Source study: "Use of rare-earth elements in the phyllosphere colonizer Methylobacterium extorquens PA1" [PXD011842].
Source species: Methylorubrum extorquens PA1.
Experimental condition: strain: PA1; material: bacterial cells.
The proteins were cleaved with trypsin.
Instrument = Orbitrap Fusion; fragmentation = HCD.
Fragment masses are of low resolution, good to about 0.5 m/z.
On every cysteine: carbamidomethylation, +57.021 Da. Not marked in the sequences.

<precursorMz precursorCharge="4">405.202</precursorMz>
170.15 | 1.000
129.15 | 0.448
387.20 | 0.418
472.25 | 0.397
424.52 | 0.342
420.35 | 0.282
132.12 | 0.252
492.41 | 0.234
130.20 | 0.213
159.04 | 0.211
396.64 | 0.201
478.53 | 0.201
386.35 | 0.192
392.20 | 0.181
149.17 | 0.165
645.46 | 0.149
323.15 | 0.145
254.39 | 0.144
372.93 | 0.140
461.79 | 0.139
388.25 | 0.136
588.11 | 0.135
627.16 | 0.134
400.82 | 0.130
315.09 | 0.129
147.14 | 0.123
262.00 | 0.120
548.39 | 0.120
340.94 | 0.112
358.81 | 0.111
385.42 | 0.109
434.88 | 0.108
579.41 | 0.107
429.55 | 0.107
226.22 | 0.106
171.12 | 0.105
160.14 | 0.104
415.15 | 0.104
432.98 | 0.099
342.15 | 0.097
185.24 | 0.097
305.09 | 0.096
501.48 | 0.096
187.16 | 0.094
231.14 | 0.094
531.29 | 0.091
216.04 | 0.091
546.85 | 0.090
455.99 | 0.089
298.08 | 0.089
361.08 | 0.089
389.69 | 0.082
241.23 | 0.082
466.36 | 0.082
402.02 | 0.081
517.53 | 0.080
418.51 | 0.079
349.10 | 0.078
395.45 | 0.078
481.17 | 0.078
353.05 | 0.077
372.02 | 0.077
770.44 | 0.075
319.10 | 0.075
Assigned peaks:
129.15,y1-H2O
147.14,y1
305.09,y3
358.81,y7^2
387.20,b7^2
420.35,y4
548.39,y5
588.11,y12^2
645.46,y6 or b6
Putative IDs:
* WQEGGSKEAPKDASK | 99%
PTMs: none
Monoisotopic mass: 1616.7794 Da
Matched intensity: 19%
Protein: Cytochrome c-type biogenesis protein CcmE (ccmE, A9W2K2)
Position in protein: 141-155
Taxon: Methylorubrum extorquens
Order not shown by the fragments: W1-E3, G4-K7, A9-P10, A13-S14